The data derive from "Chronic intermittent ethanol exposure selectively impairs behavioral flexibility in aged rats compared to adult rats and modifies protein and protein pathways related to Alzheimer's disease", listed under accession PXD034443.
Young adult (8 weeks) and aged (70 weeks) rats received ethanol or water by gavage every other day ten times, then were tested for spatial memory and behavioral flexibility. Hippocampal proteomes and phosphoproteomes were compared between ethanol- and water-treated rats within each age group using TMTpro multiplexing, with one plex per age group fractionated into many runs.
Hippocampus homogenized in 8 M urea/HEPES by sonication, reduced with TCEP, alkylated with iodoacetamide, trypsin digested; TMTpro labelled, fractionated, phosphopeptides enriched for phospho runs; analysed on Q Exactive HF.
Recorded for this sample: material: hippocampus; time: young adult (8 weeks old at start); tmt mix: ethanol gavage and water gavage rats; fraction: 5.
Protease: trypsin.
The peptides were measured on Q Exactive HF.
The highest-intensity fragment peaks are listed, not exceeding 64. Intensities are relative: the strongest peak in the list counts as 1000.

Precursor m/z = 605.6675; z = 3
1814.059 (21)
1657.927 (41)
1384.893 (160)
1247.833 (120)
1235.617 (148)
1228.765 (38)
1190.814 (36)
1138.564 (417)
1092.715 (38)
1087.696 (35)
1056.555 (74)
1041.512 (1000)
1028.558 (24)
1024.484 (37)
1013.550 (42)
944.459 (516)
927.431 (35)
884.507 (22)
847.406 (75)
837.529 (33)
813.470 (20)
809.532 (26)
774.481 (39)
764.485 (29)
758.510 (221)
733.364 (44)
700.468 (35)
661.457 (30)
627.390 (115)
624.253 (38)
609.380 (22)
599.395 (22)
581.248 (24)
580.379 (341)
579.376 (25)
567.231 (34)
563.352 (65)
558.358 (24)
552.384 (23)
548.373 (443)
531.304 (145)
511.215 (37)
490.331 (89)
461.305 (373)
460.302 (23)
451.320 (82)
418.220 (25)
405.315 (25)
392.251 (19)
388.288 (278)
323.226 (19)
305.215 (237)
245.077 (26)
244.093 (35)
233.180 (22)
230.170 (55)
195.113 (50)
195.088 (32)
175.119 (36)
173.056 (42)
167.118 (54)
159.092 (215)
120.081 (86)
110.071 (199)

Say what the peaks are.
175.119 → y1
418.220 → y3
531.304 → y4
733.364 → y6
847.406 → y7
944.459 → y8
1041.512 → y9
1138.564 → y10
1235.617 → y11
580.379 → b2
774.481 → b4
927.431 → y8-17
1024.484 → y9-17
563.352 → b2-17
552.384 → a2
167.118 → internal-PP-28
195.113 → internal-PP
511.215 → internal-PPNSD
120.081 → F immonium
159.092 → W immonium
305.215 → intact tag

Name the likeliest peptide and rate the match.
1. FK(tmtpro)PPPPNSDIGWR [0.99]

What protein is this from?
Glutamate--cysteine ligase catalytic subunit (Gclc, P19468), residues 411 to 423.

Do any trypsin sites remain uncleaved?
No, none.

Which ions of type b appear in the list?
b2 and b4.